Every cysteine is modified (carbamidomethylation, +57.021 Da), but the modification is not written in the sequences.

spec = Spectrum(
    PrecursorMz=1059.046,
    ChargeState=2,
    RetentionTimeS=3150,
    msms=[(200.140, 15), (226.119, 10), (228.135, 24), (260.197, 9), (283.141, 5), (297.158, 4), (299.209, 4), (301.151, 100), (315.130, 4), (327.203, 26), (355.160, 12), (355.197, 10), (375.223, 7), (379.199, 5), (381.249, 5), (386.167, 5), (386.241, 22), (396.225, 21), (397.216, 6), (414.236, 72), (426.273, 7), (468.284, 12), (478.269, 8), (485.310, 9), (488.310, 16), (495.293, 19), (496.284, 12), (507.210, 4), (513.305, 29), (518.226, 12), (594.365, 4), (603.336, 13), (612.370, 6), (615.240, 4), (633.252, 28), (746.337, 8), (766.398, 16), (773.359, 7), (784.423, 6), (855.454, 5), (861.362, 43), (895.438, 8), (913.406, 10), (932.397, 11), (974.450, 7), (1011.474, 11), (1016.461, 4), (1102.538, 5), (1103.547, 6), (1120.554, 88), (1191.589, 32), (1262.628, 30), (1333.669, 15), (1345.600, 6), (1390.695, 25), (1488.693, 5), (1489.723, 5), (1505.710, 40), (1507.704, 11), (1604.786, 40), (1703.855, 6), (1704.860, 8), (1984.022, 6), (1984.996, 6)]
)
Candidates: {"SVNLVVN[Deamidated]GAAAPQEYDLDIK": 0.99}
Matched intensity: 82% | Bonds covered: 15 of 19 | Taxon: Galleria mellonella
Explained peaks: 260.20 (y2); 375.22 (y3); 488.31 (y4); 603.34 (y5); 766.40 (y6); 895.44 (y7); 1120.55 (y9); 1191.59 (y10); 1262.63 (y11); 1333.67 (y12); 1390.70 (y13); 1505.71 (y14); 1604.79 (y15); 1703.86 (y16); 301.15 (b3); 414.24 (b4); 513.31 (b5); 612.37 (b6); 784.42 (b8); 855.45 (b9); 1102.54 (y9-H2O); 1488.69 (y14-NH3); 283.14 (b3-H2O); 396.23 (b4-H2O); 495.29 (b5-H2O); 496.28 (b5-NH3); 594.37 (b6-H2O); 386.24 (a4); 485.31 (a5); 200.14 (NL-CO internal); 226.12 (PQ internal); 228.14 (NL internal); 297.16 (APQ internal); 315.13 (N[Deamidated]GAA internal); 327.20 (VNL internal); 355.16 (PQE internal); 426.27 (VNLV internal); 507.21 (YDLD internal); 518.23 (PQEY internal); 633.25 (PQEYD internal); 746.34 (PQEYDL internal); 1103.55 (y9-H2O 13C); 1704.86 (y16 13C)

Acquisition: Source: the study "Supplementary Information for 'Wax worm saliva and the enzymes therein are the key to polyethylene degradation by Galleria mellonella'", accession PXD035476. The sample under study is from Galleria mellonella. Saliva diluted in Tris-Cl/NaCl/DTT/glycerol buffer; tryptic peptides separated on Easy-nLC 1000 with PepMap C18 (15 cm), 60 min gradient; Q Exactive HF, data-dependent top-15 HCD, positive mode; Sequest/Proteome Discoverer search. Recorded for this sample: material: saliva; time: larva; medium: beeswax. Enzymatic digestion was performed using trypsin. The peptides were measured on Q Exactive HF.